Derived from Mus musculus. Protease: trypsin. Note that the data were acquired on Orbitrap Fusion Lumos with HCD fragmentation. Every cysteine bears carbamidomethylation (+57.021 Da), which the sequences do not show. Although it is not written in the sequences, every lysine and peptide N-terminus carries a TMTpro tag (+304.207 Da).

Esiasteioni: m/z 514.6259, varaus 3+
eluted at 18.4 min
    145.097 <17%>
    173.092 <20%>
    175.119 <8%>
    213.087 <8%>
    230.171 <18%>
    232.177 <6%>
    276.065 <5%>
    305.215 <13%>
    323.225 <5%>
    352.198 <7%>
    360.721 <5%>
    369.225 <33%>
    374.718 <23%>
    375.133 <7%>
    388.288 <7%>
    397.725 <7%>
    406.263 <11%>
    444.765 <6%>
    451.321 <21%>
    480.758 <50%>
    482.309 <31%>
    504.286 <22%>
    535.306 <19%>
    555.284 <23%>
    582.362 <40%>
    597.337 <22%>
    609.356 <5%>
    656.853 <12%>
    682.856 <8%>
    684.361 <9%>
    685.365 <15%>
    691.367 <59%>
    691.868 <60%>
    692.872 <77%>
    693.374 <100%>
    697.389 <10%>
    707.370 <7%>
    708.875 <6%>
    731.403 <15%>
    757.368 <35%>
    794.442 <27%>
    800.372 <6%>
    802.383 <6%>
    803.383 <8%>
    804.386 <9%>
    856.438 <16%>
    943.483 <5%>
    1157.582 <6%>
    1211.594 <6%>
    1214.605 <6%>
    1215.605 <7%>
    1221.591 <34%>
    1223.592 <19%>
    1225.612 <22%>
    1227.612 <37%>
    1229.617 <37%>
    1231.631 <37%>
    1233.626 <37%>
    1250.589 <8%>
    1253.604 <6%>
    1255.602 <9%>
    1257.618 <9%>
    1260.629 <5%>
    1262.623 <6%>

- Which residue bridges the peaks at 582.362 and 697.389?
  Delta = 115.027; match: aspartate (D) (residue mass 115.027).

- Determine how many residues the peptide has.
  8 residues in total.

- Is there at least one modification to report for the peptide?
  No reportable modification.

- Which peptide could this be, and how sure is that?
  1. TEGRPDMK (0.99)

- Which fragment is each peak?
  480.758 [b6^2], 582.362 [y2], 794.442 [y4], 374.718 [b4^2], 504.286 [y6^2], 451.321 [y1], 535.306 [b2], 731.403 [b4-17], 305.215 [tag ion], 406.263 [b1], 697.389 [y3], 397.725 [y4^2], 943.483 [b6-17]

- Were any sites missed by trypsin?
  Missed cleavages: none.

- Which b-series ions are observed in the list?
  b1, b2, b4 and b6.

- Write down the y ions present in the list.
  y1, y2, y3, y4 and y6.

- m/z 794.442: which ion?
  That peak, m/z 794.442, is y4: the last 4 residues (PDMK), charge 1+.